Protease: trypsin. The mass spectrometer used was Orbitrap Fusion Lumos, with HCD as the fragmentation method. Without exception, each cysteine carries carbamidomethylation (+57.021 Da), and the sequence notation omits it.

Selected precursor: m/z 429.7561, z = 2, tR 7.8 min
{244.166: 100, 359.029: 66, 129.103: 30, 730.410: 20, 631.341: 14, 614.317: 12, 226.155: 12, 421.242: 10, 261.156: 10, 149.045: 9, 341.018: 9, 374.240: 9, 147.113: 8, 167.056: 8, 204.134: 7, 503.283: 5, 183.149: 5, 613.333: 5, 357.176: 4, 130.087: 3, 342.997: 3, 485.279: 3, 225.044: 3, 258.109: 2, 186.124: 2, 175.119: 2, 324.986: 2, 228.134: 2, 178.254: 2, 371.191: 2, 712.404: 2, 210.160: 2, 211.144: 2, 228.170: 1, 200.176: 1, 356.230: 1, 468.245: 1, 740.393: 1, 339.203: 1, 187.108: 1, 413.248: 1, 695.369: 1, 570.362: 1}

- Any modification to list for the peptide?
  None.

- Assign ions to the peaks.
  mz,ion
147.113,y1 +K
204.134,y2 +G
261.156,y3 +G
374.240,y4 +I
503.283,y5 +E
631.341,y6 +Q
730.410,y7 +V
228.170,b2 +KV
356.230,b3 +Q
712.404,b7
129.103,y1-H2O
130.087,y1-NH3
186.124,y2-H2O
187.108,y2-NH3
613.333,y6-H2O
614.317,y6-NH3
210.160,b2-H2O
211.144,b2-NH3
339.203,b3-NH3
468.245,b4-NH3
695.369,b7-NH3
200.176,a2
421.242,parent-NH3²⁺
228.134,internal IGG
357.176,internal VQE
371.191,internal QEI

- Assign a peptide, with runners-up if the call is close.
  1) KVQEIGGK: probable

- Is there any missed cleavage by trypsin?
  The chain stayed uncut after K1, which makes 1.